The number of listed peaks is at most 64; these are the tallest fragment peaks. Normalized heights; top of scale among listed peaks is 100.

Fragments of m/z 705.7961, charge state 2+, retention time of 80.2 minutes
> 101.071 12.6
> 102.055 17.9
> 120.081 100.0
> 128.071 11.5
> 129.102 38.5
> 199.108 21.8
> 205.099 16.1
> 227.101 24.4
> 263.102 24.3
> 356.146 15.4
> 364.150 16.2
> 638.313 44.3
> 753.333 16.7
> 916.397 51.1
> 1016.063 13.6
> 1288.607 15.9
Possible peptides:
1. FDTMYDGPSYSK [90%]
Formula: C63H87N13O22S; Theoretical neutral mass: 1409.5809 Da; Matched intensity: 66%; Cleavages seen: 5 of 11; Organism: Macaca mulatta
Peak labels: y6 at 638.313, y7 at 753.333, y8 at 916.397, b2 at 263.102, b3 at 364.150, y1-18 at 129.102, Imm-F at 120.081

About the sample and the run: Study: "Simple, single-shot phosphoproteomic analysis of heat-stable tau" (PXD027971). The study's record names Macaca mulatta and Rattus norvegicus. The study develops an antibody-free, single-shot LC-MS/MS method to profile phosphorylation across the whole heat-stable tau protein, first in young versus aged rat frontal cortex and then in rhesus macaque prefrontal cortex. Macaques of different ages, young (<18 years) and aged (>18 years), including an aged animal with known low tau phosphorylation, were analysed. Each sample was run as total lysate and after TiO2 phosphopeptide enrichment, using either DTT or TCEP reduction. Conditions of this sample: material: dorsolateral prefrontal cortex; time: 7 years of age; age group: young; extract: heat-stable fraction, total lysate (unenriched). Cleaved with trypsin. The instrument in this experiment was Q Exactive.